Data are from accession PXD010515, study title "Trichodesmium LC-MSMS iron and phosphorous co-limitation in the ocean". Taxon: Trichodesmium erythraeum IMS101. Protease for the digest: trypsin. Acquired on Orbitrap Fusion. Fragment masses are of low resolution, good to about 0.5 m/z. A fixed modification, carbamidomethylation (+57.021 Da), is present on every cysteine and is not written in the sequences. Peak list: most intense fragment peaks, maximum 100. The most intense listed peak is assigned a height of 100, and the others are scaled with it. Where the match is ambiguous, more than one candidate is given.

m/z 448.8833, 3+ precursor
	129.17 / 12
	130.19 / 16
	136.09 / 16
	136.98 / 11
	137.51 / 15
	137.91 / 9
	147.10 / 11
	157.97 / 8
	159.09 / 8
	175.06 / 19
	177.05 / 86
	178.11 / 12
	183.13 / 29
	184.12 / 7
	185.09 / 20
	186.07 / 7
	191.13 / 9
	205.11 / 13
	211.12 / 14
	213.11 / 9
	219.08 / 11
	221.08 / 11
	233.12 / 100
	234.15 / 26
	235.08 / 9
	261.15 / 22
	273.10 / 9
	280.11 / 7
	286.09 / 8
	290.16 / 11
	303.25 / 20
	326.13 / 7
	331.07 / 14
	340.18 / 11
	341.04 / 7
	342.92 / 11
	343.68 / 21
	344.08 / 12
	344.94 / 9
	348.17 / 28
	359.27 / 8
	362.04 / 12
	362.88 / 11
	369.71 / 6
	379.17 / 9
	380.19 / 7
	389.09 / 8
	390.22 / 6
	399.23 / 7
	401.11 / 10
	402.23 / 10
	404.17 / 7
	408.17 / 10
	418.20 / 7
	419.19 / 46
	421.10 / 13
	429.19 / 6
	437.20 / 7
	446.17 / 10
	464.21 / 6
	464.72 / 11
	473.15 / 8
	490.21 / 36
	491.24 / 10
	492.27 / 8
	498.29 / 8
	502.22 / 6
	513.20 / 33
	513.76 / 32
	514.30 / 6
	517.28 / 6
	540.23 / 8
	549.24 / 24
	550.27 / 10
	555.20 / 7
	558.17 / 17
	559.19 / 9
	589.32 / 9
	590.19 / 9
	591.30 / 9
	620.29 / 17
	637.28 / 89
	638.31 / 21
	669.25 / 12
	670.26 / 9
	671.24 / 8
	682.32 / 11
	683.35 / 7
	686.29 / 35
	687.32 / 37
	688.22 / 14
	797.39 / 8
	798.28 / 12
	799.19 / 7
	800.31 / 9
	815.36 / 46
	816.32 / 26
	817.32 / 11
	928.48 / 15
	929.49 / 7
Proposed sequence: GFDPLEHMDRK
How sure: firm, 99%
Modifications: none
Error: -0.9 ppm
Matched intensity: 24%
Cleavages seen: 9 of 10
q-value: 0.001
Protein: 3-oxoacyl-[acyl-carrier-protein] synthase 2 (Tery_0451, Q119B4)
Species: Trichodesmium erythraeum
Order taken from the database: G1-F2
Fragment ions: 147.10 = y1 | 177.05 = a2 | 205.11 = b2 | 303.25 = y2 | 343.68 = y5^2 | 408.17 = y6^2 | 418.20 = y3 | 464.21 = b8^2 | 513.20 = y8^2 | 549.24 = y4 | 550.27 = y4 M+1 | 686.29 = y5 | 815.36 = y6 | 816.32 = y6 M+1 | 928.48 = y7 | 929.49 = y7 M+1